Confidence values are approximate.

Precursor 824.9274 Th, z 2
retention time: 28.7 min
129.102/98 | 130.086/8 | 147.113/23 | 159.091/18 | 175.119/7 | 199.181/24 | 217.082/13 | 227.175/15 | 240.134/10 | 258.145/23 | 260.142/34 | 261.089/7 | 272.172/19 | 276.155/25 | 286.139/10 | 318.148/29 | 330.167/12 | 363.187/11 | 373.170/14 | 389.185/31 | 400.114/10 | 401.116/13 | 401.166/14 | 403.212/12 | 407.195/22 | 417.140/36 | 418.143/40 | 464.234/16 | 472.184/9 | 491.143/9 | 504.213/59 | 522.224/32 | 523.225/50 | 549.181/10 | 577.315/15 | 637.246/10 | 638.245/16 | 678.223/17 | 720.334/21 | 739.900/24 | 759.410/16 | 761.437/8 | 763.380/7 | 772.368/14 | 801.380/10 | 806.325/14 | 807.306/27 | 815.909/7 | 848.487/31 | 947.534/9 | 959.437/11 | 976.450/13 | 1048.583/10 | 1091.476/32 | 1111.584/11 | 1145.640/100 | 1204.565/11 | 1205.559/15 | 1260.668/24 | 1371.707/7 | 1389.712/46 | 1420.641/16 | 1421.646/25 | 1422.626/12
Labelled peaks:
| m/z | ion |
|---|---|
| 147.11 | y1 +K |
| 276.16 | y2 +E |
| 363.19 | y3 +S |
| 464.23 | y4 +T |
| 577.32 | y5 +L |
| 761.44 | y7 +AL |
| 947.53 | y9 +VS |
| 1048.58 | y10 +T |
| 1145.64 | y11 +P |
| 1260.67 | y12 +D |
| 1389.71 | y13 +E |
| 759.41 | y14(2+) +K |
| 260.14 | b2 +MK |
| 389.19 | b3 +E |
| 504.21 | b4 +D |
| 801.38 | b7 +PTV |
| 959.44 | b9 +SA |
| 129.10 | y1-18 |
| 130.09 | y1-17 |
| 258.15 | y2-18 |
| 1371.71 | y13-18 |
| 373.17 | KED internal |
Proposed sequence: MKEDPTVSALLTSEK (prob. 99%)
Modified residues: none; Elemental formula: C70H121N17O26S; Share of listed intensity explained: 44%; Protein match: Glutathione S-transferase omega-1 (GSTO1, P78417); Measured neutral mass: 1647.840 Da; Order taken from the database: none

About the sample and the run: The biological source of the sample is Homo sapiens. Experimental condition: run type: fraction series; strain: Hep3B; material: cells; health: hepatocellular carcinoma; method: Q Exactive, data-dependent LC-MS/MS; fraction: fraction 2. Dissociation method: HCD.